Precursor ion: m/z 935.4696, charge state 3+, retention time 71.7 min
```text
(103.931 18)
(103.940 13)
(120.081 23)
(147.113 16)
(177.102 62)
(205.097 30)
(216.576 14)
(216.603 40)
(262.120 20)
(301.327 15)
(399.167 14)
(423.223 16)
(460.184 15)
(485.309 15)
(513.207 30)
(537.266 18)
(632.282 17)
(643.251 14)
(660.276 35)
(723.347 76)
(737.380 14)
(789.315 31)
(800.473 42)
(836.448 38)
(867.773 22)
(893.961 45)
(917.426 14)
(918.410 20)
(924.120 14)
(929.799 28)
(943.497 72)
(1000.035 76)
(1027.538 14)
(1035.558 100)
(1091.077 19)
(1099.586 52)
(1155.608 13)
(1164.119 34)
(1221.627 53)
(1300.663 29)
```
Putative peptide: GFGTDEQAIVDVVSNRSNDQRQQIK (99%)
Modifications: none; Explained intensity: 60%; Neutral mass: 2803.387 Da; Order taken from the database: G1-F2, D5-E6, S14-D19, Q20-I24
Peak labels:
| m/z | ion |
|---|---|
| 147.113 | y1 |
| 800.473 | y6 |
| 737.380 | y12^2 |
| 836.448 | y14^2 |
| 893.961 | y15^2 |
| 943.497 | y16^2 |
| 1000.035 | y17^2 |
| 1035.558 | y18^2 |
| 1099.586 | y19^2 |
| 1221.627 | y21^2 |
| 1300.663 | y23^2 |
| 205.097 | b2 |
| 262.120 | b3 |
| 1091.077 | y19-NH3^2 |
| 460.184 | b5-H2O |
| 177.102 | a2 |
| 929.799 | precursor-NH3^3 |
| 120.081 | immonium F |

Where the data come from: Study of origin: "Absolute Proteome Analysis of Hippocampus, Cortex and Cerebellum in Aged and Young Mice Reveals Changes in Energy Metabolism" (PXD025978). Sample origin: Mus musculus. Recorded for this sample: strain: C57BL/10J; extract: SDS lysate, MED FASP LysC and trypsin digest. The sample was digested using trypsin. The peptide ions were fragmented by HCD; the mass spectrometer was Q Exactive HF.